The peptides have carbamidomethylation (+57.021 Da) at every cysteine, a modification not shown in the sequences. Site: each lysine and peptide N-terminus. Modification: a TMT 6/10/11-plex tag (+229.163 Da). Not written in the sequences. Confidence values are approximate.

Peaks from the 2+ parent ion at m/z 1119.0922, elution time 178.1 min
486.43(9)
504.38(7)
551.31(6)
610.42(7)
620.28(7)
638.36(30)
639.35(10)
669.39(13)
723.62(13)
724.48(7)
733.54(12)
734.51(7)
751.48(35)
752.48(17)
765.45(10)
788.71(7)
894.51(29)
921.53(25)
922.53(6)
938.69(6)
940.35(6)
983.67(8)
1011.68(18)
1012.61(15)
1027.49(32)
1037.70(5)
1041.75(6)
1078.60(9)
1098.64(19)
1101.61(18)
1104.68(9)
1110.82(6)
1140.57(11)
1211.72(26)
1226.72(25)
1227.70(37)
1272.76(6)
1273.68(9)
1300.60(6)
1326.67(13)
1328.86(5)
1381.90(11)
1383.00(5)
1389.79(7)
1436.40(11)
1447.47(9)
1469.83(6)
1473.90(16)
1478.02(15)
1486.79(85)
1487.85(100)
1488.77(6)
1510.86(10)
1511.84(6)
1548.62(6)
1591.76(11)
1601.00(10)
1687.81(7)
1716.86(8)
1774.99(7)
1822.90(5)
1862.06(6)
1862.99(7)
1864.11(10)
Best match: FSSSLPYPNNLNSVLAER
P(correct): 0.90
Other contenders: none found
Modified residues: only the fixed ones; Molecular formula: C97[13C]4H158N25[15N]O31; Mass error: +0.3 ppm; Matched intensity: 33%; Cleavages seen: 5 of 17; Taxon: Homo sapiens
Annotated peaks: 1226.72 y11; 1389.79 y12; 1486.79 y13; 551.31 b3; 638.36 b4; 751.48 b5; 1011.68 b7; 1469.83 y13-NH3; 620.28 b4-H2O; 733.54 b5-H2O; 610.42 a4; 723.62 a5; 983.67 a7; 639.35 b4 isotope; 734.51 b5-H2O isotope; 752.48 b5 isotope; 1012.61 b7 isotope

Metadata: The sample is from Homo sapiens. The study develops small-molecule molecular glues that reprogram the CRL4-CRBN E3 ligase to degrade the Treg transcription factor Helios. Global proteomics in Jurkat cells treated with DMSO (triplicate) or 1 µM of compound ALV1 or ALV2 for 4 hours assesses degradation selectivity, with all conditions multiplexed in one TMT 11-plex pool analysed as 24 fractions. Digest: trypsin. Instrument and fragmentation method: Orbitrap Fusion Lumos, CID. Fragment tolerance: 0.5 m/z.